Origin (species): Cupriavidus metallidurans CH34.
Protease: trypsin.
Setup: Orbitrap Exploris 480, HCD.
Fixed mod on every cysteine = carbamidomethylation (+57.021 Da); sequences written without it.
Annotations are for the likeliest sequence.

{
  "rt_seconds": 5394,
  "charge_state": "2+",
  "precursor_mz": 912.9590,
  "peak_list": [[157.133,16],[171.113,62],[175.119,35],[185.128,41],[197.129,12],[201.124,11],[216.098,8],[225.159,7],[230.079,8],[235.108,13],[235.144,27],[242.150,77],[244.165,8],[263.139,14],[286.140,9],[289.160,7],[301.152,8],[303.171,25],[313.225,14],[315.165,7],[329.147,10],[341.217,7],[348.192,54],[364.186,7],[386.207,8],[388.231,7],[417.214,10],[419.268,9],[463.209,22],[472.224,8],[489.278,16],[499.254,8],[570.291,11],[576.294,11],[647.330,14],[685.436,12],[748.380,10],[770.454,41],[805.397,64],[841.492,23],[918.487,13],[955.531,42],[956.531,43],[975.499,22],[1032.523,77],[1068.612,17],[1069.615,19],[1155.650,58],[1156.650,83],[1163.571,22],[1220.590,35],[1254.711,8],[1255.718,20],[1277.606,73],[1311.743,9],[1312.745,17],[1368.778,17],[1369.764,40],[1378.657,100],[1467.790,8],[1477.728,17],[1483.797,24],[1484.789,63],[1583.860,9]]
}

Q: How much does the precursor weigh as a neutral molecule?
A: The neutral mass is 1823.903 Da, from (m/z − 1.00728) × 2.

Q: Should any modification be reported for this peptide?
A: No.

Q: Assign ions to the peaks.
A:
1378.657 y(14)
1032.523 y(10)
1277.606 y(13)
805.397 y(7)
348.192 b(3)
185.128 b(2)
175.119 y(1)
1220.590 y(12)
1163.571 y(11)
463.209 y(3)
975.499 y(9)
1477.728 y(15)
157.133 a(2)
647.330 y(5)
918.487 y(8)
576.294 y(4)
748.380 y(6)
216.098 int. TGG
364.186 int. YVT
315.165 int. VTGG

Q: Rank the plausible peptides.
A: IAYVTGGMGGIGTAICQR (secure)

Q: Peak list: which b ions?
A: b2 and b3.

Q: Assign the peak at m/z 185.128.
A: The ion b(2) gives the peak at m/z 185.128; it corresponds to the first 2 residues (IA), charge 1+.